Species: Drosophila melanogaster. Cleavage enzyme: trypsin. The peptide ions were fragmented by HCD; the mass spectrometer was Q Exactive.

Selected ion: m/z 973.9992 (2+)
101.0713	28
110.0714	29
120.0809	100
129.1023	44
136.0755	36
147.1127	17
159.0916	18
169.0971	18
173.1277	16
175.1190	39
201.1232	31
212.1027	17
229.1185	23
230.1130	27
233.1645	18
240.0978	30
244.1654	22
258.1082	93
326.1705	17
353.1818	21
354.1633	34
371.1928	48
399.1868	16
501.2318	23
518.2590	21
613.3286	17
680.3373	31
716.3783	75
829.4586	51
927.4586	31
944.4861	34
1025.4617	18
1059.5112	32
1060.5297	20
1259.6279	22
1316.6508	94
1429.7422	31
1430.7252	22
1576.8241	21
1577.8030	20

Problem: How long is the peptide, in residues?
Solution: 17 amino acid residues.

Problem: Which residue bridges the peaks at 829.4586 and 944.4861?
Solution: The spacing comes out at 115.0275. That corresponds to aspartate (D), residue mass 115.0269.

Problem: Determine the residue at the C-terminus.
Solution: Arginine [R].

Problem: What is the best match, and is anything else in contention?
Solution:
  QEIFLGSLDDIPAEMLR | 99%

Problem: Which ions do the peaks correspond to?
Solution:
ion	m/z
a1	101.0713
imm F	120.0809
int PA	169.0971
int SL-CO	173.1277
y1	175.1190
int SL	201.1232
int LD	229.1185
a2	230.1130
b2-H2O	240.0978
b2	258.1082
int DIP	326.1705
b3-H2O	353.1818
b3-NH3	354.1633
b3	371.1928
b4-NH3	501.2318
b4	518.2590
b5-H2O	613.3286
y6	716.3783
y7	829.4586
y8-NH3	927.4586
y8	944.4861
y9	1059.5112
y11	1259.6279
y12	1316.6508
y13	1429.7422

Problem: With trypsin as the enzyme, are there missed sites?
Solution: No missed sites.

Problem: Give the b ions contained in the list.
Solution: b2, b3 and b4.

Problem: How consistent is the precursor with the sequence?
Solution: The calculated m/z comes out at 973.9982, for an error of +1.0 ppm.

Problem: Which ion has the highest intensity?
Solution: Ion: imm F. m/z: 120.0809. Corresponds to the immonium ion of phenylalanine.